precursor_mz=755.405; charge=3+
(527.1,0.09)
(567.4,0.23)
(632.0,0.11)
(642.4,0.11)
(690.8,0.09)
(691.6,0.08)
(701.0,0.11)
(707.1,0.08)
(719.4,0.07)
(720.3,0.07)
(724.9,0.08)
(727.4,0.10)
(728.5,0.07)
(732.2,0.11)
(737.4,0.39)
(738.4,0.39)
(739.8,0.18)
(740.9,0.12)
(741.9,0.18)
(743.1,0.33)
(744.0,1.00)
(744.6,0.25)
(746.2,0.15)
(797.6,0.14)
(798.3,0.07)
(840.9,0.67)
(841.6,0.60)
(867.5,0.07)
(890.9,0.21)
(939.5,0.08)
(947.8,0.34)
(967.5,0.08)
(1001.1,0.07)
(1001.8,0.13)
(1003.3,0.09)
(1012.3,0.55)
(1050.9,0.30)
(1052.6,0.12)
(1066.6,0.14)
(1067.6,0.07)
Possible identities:
  QLENVSSNIVKNAEQHNLVK, 90%
PTMs: none
Calculated mass: 2263.1921 Da
Share of listed intensity explained: 33%
Bonds covered: 7 of 19
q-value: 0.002
From protein: Small ribosomal subunit protein uS10 (RPS20, P38701)
Order not fixed by the main ion series: Q1-L2, S7-K11, N12-A13, E14-K20
Peak labels:
867.5,y7+
1052.6,y9+
527.1,y9++
797.6,y14++
840.9,y15++
890.9,y16++
947.8,y17++
1012.3,y18++
720.3,y6-H2O+
1003.3,y18-H2O++
967.5,b9-H2O+
1066.6,b10-H2O+
1001.1,b18-H2O++

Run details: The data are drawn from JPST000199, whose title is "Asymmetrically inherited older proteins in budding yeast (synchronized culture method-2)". Species: Saccharomyces cerevisiae. The sample: run type: fraction series; material: mother cells; time: one synchronized cell cycle from virgin G1 cells; fraction: 15. Enzymatic digestion was performed using trypsin. The instrument used was LTQ Orbitrap. Low-resolution MS/MS; allow 0.5 m/z on fragment masses.